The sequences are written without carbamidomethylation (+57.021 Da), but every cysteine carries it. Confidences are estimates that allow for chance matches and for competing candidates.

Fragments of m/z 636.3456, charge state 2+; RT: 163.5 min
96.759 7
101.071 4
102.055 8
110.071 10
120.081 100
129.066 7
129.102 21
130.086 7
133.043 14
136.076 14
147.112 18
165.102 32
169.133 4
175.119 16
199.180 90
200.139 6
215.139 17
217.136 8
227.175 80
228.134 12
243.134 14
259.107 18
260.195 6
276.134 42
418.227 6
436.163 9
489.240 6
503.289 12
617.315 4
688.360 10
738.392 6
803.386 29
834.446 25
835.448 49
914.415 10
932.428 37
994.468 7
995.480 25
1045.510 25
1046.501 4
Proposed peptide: LLIEDADQNLK 99%
Formula: C55H94N14O20
Calculated mass: 1270.6769 Da
Explained intensity: 48%
Bond coverage: 6 of 10
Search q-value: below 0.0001
Protein match: AP-3 complex subunit delta (TRIADDRAFT_29995, B3S667)
Protein positions: 298-308
Observed mass: 1270.677 Da
Order taken from the database: A6-N9
Labelled peaks:
147.112  y1
260.195  y2
688.360  y6
803.386  y7
932.428  y8
1045.510  y9
227.175  b2
129.102  y1-18
130.086  y1-17
914.415  y8-18
199.180  a2
200.139  internal NL-28
215.139  internal IE-28
228.134  internal NL
243.134  internal IE
101.071  immonium Q
102.055  immonium E
Further peaks fit a co-eluting peptide: FQCPSFSQIR/2 at m/z 635.31, with y1 175.119, b2 276.134, b3 436.163, y4 503.289, y7 834.446, y8 994.468

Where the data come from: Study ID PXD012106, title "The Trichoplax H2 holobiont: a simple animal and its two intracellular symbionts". Taxon: Trichoplax sp. H2. Sample conditions: material: whole animals. The proteins were cleaved with trypsin. MS2 spectra: HCD, acquired on Q Exactive.